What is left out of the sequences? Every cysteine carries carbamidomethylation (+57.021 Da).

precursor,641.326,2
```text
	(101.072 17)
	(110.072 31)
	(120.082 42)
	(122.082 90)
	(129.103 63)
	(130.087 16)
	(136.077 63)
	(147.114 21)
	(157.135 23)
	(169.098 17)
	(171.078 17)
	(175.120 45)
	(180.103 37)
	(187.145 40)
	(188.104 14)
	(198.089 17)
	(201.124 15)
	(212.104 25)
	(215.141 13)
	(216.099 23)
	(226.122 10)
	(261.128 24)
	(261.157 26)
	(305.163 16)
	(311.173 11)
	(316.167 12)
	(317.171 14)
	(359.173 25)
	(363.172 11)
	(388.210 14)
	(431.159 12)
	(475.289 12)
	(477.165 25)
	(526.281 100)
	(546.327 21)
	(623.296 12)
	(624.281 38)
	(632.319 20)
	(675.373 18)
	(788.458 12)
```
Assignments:
* 147.114 = y1
* 261.157 = y2
* 475.289 = y4
* 546.327 = y5
* 675.373 = y6
* 788.458 = y7
* 216.099 = b2
* 129.103 = y1-H2O
* 130.087 = y1-NH3
* 198.089 = b2-H2O
* 477.165 = b4-NH3
* 101.072 = a1
* 188.104 = a2
* 632.319 = prec-H2O 2+
* 136.077 = Imm-Y
Possible identities: {"QSYDLEATLNK": "99%"}
Elemental formula: C55H88N14O21
Calculated monoisotopic mass: 1280.6248 Da
Observed mass: 1280.637 Da
Residues whose order the peaks leave open: Q1-S2, Y3-D4, T8-L9

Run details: The study's record names Ixodes scapularis and Oryctolagus cuniculus. The sample: extract: urea protein extract, trypsin digest. Digestion enzyme: trypsin. Acquisition was done on Q Exactive HF.